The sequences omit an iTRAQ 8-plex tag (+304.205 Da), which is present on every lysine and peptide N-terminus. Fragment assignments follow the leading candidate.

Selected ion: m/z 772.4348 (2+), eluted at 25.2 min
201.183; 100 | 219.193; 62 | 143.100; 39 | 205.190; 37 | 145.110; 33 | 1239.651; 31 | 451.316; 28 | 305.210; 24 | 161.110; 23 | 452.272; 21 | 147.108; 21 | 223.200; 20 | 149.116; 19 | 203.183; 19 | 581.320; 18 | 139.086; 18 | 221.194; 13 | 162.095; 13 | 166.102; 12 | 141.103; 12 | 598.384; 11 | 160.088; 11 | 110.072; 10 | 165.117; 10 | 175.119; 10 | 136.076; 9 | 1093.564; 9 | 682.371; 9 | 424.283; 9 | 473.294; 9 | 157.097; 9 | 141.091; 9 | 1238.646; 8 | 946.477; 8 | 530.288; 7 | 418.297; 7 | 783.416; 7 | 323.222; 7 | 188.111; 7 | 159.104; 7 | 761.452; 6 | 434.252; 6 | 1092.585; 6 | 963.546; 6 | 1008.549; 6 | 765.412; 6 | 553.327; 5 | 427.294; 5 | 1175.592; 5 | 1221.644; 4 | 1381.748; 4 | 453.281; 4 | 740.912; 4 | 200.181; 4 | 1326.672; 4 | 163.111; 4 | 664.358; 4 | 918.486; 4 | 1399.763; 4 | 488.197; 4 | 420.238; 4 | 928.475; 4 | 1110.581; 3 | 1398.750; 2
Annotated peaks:
y1+ +K	451.316
y2+ +F	598.384
y3+ +Y	761.452
y5+ +TT	963.546
y6+ +E	1092.585
b2+ +FE	581.320
b3+ +T	682.371
b4+ +T	783.416
b5+ +Y	946.477
b6+ +F	1093.564
b3-H2O+	664.358
b4-H2O+	765.412
b5-H2O+	928.475
a1+	424.283
a2+	553.327
a5+	918.486
immonium Y	136.076
cleaved tag	305.210
Proposed sequence: FETTYFK
Reliability: 99%
Modifications: only the fixed ones | Elemental formula: C60[13C]14H110N14[15N]2O19 | Mass error: +0.4 ppm | Matched intensity: 21% | Bond coverage: 6 of 6 | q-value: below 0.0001 | Protein's organism: Acanthochromis polyacanthus | Observed mass: 1542.855 Da

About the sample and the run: Sample from Acanthochromis polyacanthus. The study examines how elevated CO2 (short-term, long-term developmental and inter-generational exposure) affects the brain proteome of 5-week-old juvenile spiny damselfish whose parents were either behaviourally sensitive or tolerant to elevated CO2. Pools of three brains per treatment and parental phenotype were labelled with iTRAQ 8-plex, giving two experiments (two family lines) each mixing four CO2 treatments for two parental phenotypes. Conditions of this sample: material: whole brain; time: juvenile, 5 weeks old; extract: protein, tryptic peptides, SCX fractionated; mixed channels: control and elevated CO2 (short-term, long-term, inter-generational) for sensitive and tolerant parental phenotypes. Digestion: trypsin. Note that the instrument was Q Exactive HF.